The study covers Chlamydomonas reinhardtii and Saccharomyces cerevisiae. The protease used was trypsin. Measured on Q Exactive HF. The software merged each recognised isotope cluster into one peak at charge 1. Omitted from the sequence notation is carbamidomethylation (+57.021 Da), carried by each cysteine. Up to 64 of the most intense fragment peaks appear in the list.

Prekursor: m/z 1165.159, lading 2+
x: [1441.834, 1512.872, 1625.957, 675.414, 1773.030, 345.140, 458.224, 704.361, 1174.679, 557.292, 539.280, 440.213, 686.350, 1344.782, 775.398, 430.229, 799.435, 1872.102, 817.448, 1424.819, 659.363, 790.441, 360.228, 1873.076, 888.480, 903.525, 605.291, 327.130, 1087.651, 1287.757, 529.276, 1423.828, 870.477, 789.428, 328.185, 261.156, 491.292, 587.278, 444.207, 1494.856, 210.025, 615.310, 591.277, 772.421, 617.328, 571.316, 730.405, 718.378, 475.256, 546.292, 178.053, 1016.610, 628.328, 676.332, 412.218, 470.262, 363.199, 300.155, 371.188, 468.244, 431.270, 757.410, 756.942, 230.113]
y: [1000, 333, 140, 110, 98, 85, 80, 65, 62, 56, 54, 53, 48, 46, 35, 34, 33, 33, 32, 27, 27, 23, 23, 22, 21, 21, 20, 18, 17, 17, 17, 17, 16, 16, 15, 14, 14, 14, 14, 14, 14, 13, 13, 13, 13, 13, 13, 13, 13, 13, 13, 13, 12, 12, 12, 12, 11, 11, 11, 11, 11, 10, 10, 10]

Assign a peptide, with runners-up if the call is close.
SAADIVFLAPGLSAIIDALKTSR
How sure: confident, 99%

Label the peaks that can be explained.
230.11 [b3] | 300.16 [ADI internal] | 327.13 [b4-H2O] | 328.19 [DIV internal] | 345.14 [b4] | 360.23 [IVF internal] | 363.20 [y3] | 430.23 [a5] | 440.21 [b5-H2O] | 458.22 [b5] | 475.26 [DIVF internal] | 491.29 [y4] | 539.28 [b6-H2O] | 557.29 [b6] | 675.41 [y6] | 686.35 [b7-H2O] | 704.36 [b7] | 756.94 [y15^2+] | 790.44 [y7] | 799.44 [b8-H2O] | 817.45 [b8] | 870.48 [b9-H2O] | 888.48 [b9] | 903.53 [y8] | 1016.61 [y9] | 1087.65 [y10] | 1174.68 [y11] | 1287.76 [y12] | 1344.78 [y13] | 1423.83 [y14-H2O] | 1424.82 [y14-NH3] | 1441.83 [y14] | 1494.86 [y15-H2O] | 1512.87 [y15] | 1625.96 [y16] | 1773.03 [y17] | 1872.10 [y18]

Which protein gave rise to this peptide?
Plasma membrane ATPase 1 (PMA1, P05030, Saccharomyces cerevisiae), residues 660 to 682 (shared; other genes: 1).